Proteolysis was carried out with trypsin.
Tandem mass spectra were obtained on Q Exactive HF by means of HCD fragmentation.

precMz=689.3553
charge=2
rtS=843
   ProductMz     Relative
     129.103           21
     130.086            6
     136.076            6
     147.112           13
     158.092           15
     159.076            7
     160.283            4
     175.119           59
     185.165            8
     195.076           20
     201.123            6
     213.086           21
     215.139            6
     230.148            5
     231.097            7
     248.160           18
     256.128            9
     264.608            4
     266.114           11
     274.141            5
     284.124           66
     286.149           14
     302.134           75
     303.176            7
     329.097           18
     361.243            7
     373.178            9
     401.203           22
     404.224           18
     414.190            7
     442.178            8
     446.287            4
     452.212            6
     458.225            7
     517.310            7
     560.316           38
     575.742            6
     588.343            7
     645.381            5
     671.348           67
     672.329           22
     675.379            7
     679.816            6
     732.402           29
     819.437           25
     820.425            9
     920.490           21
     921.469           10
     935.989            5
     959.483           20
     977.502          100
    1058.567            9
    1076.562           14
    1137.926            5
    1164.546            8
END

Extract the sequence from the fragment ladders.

The 2+ precursor at m/z 689.3553 corresponds to a neutral mass of 1376.696 Da.

The y ions, taken from the C-terminus, build up from water plus a proton (19.018):
y1 175.119: +156.101 = R
y2 303.176: +128.057 = Q
y3 404.224: +101.048 = T
y4 517.310: +113.086 = L/I
y5 588.343: +71.033 = A
y6 675.379: +87.036 = S
y7 732.402: +57.023 = G
y8 819.437: +87.035 = S
y9 920.490: +101.053 = T
y10 977.502: +57.012 = G
y11 1076.562: +99.060 = V
Last y ion to whole peptide (MH+): 301.14 = residues not identified by this step

Starting from a proton (1.007), the b series reads from the N-terminus:
b2 231.097: +230.090 = a gap that could be E + T, or M + V
b3 302.134: +71.037 = A
b4 401.203: +99.069 = V
b5 458.225: +57.022 = G

The steps fix [230.090 Da]AVGTSGSALTQR, where a mass stands for residues that they leave open. Each L may be isoleucine.

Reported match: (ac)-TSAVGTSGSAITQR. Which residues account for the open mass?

- (ac)-TS: calculated 230.090, observed 230.090
Peptide mass: 1376.690 Da (calculated).

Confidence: confident, 99%
Fragment annotation: 175.119 (y1) | 303.176 (y2) | 404.224 (y3) | 517.310 (y4) | 588.343 (y5) | 675.379 (y6) | 732.402 (y7) | 819.437 (y8) | 920.490 (y9) | 977.502 (y10) | 1076.562 (y11) | 231.097 (b2) | 302.134 (b3) | 401.203 (b4) | 458.225 (b5) | 158.092 (y1-NH3) | 286.149 (y2-NH3) | 959.483 (y10-H2O) | 1058.567 (y11-H2O) | 213.086 (b2-H2O) | 284.124 (b3-H2O) | 274.141 (a3) | 159.076 (internal-SA) | 215.139 (internal-IT)